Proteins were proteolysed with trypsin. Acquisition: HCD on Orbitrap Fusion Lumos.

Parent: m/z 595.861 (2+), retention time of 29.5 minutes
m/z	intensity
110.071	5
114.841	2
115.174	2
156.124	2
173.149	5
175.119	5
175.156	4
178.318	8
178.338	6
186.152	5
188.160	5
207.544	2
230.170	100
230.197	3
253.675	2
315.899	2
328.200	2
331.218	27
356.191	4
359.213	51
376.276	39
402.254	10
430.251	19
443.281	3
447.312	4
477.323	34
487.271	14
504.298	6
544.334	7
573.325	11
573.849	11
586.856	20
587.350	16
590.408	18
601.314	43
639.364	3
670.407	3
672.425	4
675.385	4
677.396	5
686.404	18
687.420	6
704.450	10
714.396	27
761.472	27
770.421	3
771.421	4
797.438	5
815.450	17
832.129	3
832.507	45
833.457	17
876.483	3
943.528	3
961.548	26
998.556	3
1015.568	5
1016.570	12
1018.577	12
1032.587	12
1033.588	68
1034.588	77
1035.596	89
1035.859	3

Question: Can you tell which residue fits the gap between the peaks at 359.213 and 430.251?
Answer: Taking the difference yields 71.038, in agreement with alanine (A), residue mass 71.037.

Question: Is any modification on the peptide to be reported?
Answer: Yes, report a TMT 6/10/11-plex tag on the N-terminus and a TMT 6/10/11-plex tag on K7.

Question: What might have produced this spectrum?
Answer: [+229.1629]-EAGNLTK[+229.1629] 99%

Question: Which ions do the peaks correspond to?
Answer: 230.17 [whole tag], 359.21 [b1], 832.51 [y6], 601.31 [b4], 376.28 [y1], 477.32 [y2], 761.47 [y5], 331.22 [a1], 714.40 [b5], 586.86 [p-H2O 2+], 430.25 [b2], 590.41 [y3], 686.40 [a5], 815.45 [b6], 587.35 [p-NH3 2+], 487.27 [b3], 402.25 [a2], 704.45 [y4], 687.42 [y4-NH3], 797.44 [b6-H2O], 356.19 [int AGNL]

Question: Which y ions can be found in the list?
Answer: y1, y2, y3, y4, y5 and y6.

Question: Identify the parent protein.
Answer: Microtubule nucleation factor SSNA1 (SSNA1, O43805), residues 99 to 105.

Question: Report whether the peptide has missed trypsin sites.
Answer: Zero.